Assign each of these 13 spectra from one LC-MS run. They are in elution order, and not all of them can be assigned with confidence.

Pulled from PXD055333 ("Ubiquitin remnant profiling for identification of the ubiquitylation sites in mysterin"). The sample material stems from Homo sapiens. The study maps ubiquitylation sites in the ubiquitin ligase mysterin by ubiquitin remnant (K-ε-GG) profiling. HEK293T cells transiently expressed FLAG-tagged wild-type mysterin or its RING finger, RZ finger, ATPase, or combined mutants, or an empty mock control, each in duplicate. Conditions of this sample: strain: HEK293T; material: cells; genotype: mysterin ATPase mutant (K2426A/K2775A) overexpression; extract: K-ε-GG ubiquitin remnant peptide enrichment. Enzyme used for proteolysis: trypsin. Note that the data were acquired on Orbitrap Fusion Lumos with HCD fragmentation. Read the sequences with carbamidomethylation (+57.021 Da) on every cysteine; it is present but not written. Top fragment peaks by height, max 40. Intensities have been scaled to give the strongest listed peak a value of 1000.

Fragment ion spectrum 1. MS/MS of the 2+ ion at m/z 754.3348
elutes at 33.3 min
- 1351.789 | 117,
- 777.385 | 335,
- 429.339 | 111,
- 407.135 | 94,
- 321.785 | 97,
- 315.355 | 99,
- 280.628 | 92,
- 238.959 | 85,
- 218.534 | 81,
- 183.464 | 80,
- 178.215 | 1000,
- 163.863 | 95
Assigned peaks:
mz,ion
777.385,y6
First choice: SDADENVSASDK[GG]R
P(correct): 0.60

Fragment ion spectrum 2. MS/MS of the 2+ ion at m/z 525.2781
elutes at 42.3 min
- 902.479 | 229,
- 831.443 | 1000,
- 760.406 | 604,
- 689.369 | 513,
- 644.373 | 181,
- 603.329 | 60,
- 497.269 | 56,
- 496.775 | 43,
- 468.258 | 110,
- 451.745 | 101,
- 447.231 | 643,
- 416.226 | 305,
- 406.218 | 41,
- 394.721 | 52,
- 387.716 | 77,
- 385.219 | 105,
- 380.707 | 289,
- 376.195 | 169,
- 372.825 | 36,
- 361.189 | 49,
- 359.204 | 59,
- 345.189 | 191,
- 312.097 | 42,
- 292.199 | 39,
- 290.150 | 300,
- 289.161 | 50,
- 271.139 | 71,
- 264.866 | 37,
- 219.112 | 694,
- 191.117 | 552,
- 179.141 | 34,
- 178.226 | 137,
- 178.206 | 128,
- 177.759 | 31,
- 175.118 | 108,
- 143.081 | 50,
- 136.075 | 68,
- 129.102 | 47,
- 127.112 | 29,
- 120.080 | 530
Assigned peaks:
mz,ion
831.443,y7
219.112,b2
760.406,y6
191.117,a2
120.080,immonium F
416.226,y7(2+)
290.150,b3
380.707,y6(2+)
175.118,y1
385.219,y3-NH3
First choice: AFADRSNLR
P(correct): 0.55

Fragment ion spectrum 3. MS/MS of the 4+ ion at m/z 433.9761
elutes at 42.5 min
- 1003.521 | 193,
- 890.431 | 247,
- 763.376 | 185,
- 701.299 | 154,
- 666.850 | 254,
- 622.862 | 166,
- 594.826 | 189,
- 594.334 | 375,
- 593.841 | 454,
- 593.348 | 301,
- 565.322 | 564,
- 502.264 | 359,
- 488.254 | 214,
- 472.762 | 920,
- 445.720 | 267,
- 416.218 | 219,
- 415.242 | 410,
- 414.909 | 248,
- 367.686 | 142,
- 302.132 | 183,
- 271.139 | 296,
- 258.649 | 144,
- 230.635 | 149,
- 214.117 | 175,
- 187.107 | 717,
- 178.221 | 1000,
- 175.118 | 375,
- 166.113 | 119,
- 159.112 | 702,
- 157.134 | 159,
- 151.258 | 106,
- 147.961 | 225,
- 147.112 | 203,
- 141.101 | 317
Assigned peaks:
mz,ion
187.107,b2
159.112,a2
175.118,y1
502.264,y9(2+)
445.720,y8(2+)
666.850,y11(2+)
890.431,y8
1003.521,y9
302.132,b3
First choice: SVDVSK[GG]LGASEKNER
P(correct): 0.90
Molecular formula: C70H121N23O28
Backbone bonds with an ion: 6 of 14

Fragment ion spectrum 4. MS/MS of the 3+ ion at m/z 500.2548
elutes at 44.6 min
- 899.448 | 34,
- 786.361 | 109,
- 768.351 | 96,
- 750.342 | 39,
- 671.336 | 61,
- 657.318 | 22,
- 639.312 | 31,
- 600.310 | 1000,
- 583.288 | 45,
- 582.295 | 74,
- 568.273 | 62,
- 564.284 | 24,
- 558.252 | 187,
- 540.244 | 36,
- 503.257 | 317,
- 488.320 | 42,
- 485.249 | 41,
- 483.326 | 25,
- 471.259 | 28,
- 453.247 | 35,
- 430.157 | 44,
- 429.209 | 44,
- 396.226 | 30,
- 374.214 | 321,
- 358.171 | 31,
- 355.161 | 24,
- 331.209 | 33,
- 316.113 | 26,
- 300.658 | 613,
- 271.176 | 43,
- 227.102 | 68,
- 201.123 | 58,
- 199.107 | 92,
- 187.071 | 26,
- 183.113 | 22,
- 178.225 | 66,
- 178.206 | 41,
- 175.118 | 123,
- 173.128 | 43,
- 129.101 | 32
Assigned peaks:
mz,ion
600.310,y6
300.658,y6(2+)
374.214,y4
503.257,y5
558.252,internal K[GG]DAE
175.118,y1
786.361,b6
768.351,b6-H2O
199.107,internal PE-CO
582.295,y6-H2O
227.102,internal PE
568.273,b4-H2O
201.123,a2
583.288,y6-NH3
429.209,internal K[GG]DA
485.249,y5-H2O
453.247,b3-H2O
899.448,b7
358.171,internal K[GG]D
639.312,b5-H2O
471.259,b3
316.113,internal DAE
187.071,internal DA
355.161,internal PEGA
657.318,b5
First choice: EVK[GG]DAEIPEGAAR
P(correct): 0.99
Molecular formula: C62H103N19O24
Backbone bonds with an ion: 7 of 12

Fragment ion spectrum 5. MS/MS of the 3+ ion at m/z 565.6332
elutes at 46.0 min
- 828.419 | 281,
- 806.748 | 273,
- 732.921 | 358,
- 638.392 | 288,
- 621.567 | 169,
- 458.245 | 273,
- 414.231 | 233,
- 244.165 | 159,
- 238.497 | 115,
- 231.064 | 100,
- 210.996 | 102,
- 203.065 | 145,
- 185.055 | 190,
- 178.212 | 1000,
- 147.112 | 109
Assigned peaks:
mz,ion
732.921,y12(2+)
638.392,y6
244.165,y2
203.065,a2
147.112,y1
231.064,b2
First choice: DDPYRPAK[GG]PVPTPK
P(correct): 0.90
Molecular formula: C76H119N21O23
Backbone bonds with an ion: 4 of 13

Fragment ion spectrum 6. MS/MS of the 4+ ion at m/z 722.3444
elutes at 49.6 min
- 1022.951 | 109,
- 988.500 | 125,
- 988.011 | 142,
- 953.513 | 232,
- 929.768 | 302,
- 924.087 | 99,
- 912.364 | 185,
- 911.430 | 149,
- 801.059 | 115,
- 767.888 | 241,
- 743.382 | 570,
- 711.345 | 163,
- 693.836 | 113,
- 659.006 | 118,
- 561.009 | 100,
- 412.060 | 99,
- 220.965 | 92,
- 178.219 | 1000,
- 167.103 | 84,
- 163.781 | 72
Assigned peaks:
mz,ion
743.382,y7
929.768,y24(3+)
767.888,y14(2+)
953.513,y9
912.364,b8
711.345,y13(2+)
988.011,y17(2+)
659.006,y17(3+)
First choice: VGNDTHCQPTK[GG]IGCNHPLPGPGPYR
P(correct): 0.90
Molecular formula: C122H188N40O38S2
Backbone bonds with an ion: 6 of 24

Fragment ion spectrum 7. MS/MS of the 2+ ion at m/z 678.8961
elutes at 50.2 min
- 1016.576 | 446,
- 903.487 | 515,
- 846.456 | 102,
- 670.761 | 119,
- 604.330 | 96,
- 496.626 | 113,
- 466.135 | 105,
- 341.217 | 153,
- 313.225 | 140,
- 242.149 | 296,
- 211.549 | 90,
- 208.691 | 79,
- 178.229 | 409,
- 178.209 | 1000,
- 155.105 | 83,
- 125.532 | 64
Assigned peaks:
mz,ion
903.487,y8
1016.576,y9
242.149,b3
341.217,b4
313.225,a4
604.330,y6
First choice: AGLVIGK[GG]GGETIK
P(correct): 0.90
Molecular formula: C59H105N17O19
Backbone bonds with an ion: 4 of 12

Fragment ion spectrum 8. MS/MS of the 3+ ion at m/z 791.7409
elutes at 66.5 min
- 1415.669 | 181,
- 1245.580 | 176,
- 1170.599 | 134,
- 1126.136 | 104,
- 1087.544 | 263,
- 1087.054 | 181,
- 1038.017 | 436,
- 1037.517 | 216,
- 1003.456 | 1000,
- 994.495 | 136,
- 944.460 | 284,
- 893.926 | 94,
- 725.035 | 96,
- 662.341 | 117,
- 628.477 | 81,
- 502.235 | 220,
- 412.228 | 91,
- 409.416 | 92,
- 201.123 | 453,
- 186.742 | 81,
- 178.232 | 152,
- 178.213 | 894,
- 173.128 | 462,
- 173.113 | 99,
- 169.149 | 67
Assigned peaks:
mz,ion
1003.456,y8
173.128,a2
201.123,b2
1038.017,y17(2+) iso1
944.460,y15(2+)
502.235,y8(2+)
1037.517,y17(2+)
1415.669,y12
1087.054,y18(2+)
1245.580,y10
662.341,y5
725.035,y18(3+)
893.926,y14(2+)
First choice: SLVSVTK[GG]EGLELPEDEEEKK
P(correct): 0.90
Molecular formula: C101H169N25O40
Backbone bonds with an ion: 8 of 19

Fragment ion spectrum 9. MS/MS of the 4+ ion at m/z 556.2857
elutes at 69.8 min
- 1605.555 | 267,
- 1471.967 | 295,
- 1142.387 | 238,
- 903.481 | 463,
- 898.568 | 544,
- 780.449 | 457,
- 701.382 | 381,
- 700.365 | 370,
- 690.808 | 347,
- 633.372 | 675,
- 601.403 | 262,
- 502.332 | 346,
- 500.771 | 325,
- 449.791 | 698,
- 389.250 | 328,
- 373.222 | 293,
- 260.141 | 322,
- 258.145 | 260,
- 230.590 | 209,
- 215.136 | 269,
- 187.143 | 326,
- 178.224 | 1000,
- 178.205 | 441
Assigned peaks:
mz,ion
633.372,y4
780.449,y5
700.365,b6
502.332,y3
389.250,y2
260.141,b2
373.222,b3
First choice: MKIPETLEEDQQFMLK[GG]K
P(correct): 0.90
Molecular formula: C97H160N24O31S2
Backbone bonds with an ion: 7 of 16

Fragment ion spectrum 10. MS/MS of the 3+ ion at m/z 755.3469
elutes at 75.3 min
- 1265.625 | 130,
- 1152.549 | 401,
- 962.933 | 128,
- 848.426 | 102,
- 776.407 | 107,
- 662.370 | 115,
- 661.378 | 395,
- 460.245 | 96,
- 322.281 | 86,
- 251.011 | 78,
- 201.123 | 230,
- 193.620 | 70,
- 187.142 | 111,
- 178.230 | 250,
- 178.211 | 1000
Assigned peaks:
mz,ion
1152.549,y9
661.378,y4
201.123,a2
1265.625,y10
776.407,y5
First choice: EVSYQNDYISSMADPFK[GG]R
P(correct): 0.60

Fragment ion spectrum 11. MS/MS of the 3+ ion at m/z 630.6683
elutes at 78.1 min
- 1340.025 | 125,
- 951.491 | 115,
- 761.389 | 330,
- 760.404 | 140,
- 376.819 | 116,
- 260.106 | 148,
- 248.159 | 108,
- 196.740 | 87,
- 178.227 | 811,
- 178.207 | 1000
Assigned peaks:
mz,ion
761.389,y6
260.106,b2
First choice: VCVSLLGTWIGK[GG]GTER
P(correct): 0.60

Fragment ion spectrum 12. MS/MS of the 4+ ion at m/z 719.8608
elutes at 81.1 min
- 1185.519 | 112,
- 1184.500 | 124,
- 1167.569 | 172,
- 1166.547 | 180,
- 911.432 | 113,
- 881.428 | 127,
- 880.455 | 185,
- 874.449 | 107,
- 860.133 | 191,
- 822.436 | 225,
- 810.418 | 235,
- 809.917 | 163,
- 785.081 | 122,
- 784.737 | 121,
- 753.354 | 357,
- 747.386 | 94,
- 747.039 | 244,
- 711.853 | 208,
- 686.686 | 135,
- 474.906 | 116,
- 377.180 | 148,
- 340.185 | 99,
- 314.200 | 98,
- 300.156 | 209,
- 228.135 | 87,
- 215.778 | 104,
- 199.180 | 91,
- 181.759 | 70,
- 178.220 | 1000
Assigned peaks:
mz,ion
753.354,y7
377.180,y7(2+)
911.432,y9
228.135,b2
First choice: LNNDPGWK[GG]NLTVILSDASAPGEGEHK
P(correct): 0.60

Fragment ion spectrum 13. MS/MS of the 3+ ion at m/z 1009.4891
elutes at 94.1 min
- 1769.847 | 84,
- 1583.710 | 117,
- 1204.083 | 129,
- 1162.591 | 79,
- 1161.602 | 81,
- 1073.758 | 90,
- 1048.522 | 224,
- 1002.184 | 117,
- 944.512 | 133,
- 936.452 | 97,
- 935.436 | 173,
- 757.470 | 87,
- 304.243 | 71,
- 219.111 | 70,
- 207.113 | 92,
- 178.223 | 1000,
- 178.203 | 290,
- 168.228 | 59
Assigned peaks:
mz,ion
1048.522,y8
935.436,y7
1161.602,y9
219.111,b2
First choice: AFTVDSPVQQALWCDFIISQDK[GG]SEK
P(correct): 0.85
Molecular formula: C134H204N34O44S
Backbone bonds with an ion: 4 of 24